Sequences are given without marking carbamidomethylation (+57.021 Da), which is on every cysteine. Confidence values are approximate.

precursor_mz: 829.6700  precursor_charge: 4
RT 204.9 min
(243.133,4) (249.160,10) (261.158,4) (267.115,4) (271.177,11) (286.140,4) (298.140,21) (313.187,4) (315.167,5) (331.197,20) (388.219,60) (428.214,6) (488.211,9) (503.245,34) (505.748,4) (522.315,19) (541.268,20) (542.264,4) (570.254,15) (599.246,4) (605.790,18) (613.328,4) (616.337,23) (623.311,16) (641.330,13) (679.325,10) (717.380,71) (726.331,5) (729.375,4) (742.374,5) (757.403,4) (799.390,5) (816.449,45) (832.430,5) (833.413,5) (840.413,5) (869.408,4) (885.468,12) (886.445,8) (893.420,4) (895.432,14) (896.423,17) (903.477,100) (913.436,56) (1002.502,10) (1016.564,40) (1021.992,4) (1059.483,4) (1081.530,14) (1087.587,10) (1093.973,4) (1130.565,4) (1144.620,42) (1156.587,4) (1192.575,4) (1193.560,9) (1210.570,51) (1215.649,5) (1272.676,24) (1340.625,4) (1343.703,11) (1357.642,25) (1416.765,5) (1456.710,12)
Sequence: GAGLEGGVTGNPAEFVVNTSNAGAGALSVTIDGPSK with an M+1 precursor (90%)
Formula: C141H228N40O52
Monoisotopic mass: 3313.6426 Da
Matched intensity: 81%
Backbone bonds with an ion: 24 of 35
From protein: Filamin-A (FLNA, P21333)
Protein positions: 2436-2471
Measured neutral mass: 3314.651 Da (M+1 peak)
Stretches of unproven order: G1-E5, P12-A13, V17-S20, P34-K36
Identified fragments: y3 331.197; y4 388.219; y5 503.245; y6 616.337; y7 717.380; y8 816.449; y9 903.477; y10 1016.564; y11 1087.587; y12 1144.620; y13 1215.649; y14 1272.676; y15 1343.703; y16(2+) 729.375; b5 428.214; b7 542.264; b8 641.330; b9 742.374; b10 799.390; b11 913.436; b13 1081.530; b14 1210.570; b15 1357.642; b16 1456.710; y3-H2O 313.187; y9-H2O 885.468; y9-NH3 886.445; b8-H2O 623.311; b11-H2O 895.432; b11-NH3 896.423; b14-H2O 1192.575; b14-NH3 1193.560; b15-NH3 1340.625; a8 613.328; internal-LE 243.133; internal-IDG 286.140; internal-PAE 298.140; internal-VNT 315.167

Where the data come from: The sample under study is from Homo sapiens. Experimental condition: material: saphenous vein tissue; clinical group: normal saphenous vein; extract: 4 M guanidine hydrochloride extract. MS2 fragmentation method: HCD.